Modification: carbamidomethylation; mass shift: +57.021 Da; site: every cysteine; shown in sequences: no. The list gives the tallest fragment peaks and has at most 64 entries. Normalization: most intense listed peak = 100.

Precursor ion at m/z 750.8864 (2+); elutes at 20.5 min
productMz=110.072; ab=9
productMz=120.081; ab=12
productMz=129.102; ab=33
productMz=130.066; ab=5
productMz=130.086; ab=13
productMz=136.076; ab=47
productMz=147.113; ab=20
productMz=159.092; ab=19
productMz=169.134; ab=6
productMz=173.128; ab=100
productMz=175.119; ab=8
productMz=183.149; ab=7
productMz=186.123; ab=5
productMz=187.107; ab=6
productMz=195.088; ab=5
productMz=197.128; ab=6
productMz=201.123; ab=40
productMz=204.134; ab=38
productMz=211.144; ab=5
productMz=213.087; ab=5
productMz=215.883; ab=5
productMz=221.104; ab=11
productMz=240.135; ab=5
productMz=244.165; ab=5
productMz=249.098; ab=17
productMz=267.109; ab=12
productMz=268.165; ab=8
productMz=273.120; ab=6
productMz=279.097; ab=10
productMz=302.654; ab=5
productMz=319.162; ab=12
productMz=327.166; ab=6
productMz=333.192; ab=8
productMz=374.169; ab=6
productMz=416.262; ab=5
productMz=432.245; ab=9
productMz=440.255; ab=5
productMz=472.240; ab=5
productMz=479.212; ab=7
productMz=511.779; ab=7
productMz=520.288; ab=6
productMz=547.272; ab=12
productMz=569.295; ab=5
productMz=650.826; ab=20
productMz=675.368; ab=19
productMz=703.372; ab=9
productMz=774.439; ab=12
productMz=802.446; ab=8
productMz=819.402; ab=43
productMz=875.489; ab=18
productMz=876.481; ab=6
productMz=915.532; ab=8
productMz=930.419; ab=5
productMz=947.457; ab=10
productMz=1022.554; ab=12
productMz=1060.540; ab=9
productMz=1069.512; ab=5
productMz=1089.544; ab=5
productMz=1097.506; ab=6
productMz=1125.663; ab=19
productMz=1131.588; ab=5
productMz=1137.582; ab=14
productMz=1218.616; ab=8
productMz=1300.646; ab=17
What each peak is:
- y_1 +K, 147.113
- y_2 +G, 204.134
- y_3 +D, 319.162
- y_4 +I, 432.245
- y_5 +D, 547.272
- y_6 +K, 675.368
- y_7 +V, 774.439
- y_8 +T, 875.489
- y_9 +F, 1022.554
- y_9^2, 511.779
- y_10 +D, 1137.582
- y_10^2, 569.295
- y_11 +Y, 1300.646
- y_11^2, 650.826
- b_2 +SI, 201.123
- b_4 +YD, 479.212
- b_9, 1069.512
- y_1-H2O, 129.102
- y_1-NH3, 130.086
- y_2-H2O, 186.123
- y_2-NH3, 187.107
- a_2, 173.128
- internal-YD, 279.097
- internal-KDID, 472.240
- imm. F, 120.081
- imm. Y, 136.076
Candidates, best first:
- SIYDFTVKDIDGK: 0.99
PTMs: none
Elemental formula: C68H105N15O23
Monoisotopic mass: 1499.7508 Da
Cleavages seen: 11 of 12
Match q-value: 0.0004
Taxon: Brachypodium distachyon
Residues the ladder does not order: S1-I2

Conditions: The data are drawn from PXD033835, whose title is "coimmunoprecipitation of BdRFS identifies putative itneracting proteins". In terms of species, the sample is from Brachypodium distachyon. Conditions of this sample: material: leaf; health: healthy; extract: co-immunoprecipitation eluate, in-gel trypsin digest. The proteins underwent trypsin digestion. Measured on Q Exactive HF (HCD).